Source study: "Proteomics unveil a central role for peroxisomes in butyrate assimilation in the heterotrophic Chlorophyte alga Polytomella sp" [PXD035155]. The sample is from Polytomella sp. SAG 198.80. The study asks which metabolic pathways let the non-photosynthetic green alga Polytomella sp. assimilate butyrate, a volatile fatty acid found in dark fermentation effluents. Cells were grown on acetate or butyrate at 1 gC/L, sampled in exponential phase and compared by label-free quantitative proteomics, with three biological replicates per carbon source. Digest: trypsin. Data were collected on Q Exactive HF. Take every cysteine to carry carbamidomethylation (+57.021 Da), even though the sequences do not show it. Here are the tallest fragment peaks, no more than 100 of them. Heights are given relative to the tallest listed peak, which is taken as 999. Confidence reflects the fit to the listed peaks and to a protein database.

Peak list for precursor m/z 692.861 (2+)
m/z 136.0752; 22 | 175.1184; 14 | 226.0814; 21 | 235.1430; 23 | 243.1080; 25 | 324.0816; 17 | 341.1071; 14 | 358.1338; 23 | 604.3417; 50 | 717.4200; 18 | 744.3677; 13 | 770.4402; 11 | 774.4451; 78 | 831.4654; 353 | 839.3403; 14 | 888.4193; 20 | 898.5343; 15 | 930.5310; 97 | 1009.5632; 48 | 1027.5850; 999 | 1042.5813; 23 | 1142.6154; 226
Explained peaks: 175.1184 [y1], 604.3417 [y6], 717.4200 [y7], 774.4451 [y8], 831.4654 [y9], 930.5310 [y10], 1027.5850 [y11], 1142.6154 [y12], 243.1080 [b2], 358.1338 [b3], 226.0814 [b2-NH3], 341.1071 [b3-NH3]
Assignment: NQDPVGGLSSALAR, probability 0.99
Modifications: none
Elemental formula: C57H97N19O21
Calculated monoisotopic mass: 1383.7106 Da
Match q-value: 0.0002
Protein: 1-deoxy-D-xylulose-5-phosphate synthase (PPAR00522_LOCUS18701, A0A7S0YPI9)
Location: 313-326
Observed mass: 1383.707 Da
Residues the ladder does not order: N1-Q2, S9-A13